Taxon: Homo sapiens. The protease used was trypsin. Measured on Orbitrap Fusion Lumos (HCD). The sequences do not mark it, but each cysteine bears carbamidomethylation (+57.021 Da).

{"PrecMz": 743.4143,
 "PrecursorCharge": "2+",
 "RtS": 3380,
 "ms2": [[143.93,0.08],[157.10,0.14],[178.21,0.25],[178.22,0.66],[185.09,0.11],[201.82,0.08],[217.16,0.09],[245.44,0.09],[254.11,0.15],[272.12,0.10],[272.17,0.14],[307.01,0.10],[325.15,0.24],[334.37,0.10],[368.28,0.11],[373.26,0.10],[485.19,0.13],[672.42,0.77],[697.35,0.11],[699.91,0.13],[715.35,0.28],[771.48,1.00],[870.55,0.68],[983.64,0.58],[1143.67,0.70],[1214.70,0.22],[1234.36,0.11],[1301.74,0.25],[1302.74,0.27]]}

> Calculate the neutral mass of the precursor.
1484.814 Da, which is the difference m/z − 1.00728 multiplied by 2.

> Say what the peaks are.
373.26 → y3
672.42 → y5
771.48 → y6
870.55 → y7
983.64 → y8
1143.67 → y9
1214.70 → y10
1301.74 → y11
699.91 → y12(2+)
185.09 → b2
272.12 → b3
715.35 → b7
254.11 → b3-H2O
325.15 → b4-H2O
485.19 → b5-H2O
157.10 → a2
1302.74 → y11 isotope

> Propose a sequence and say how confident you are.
{"SPSACLVVGK(+114.04)VVR": 0.99}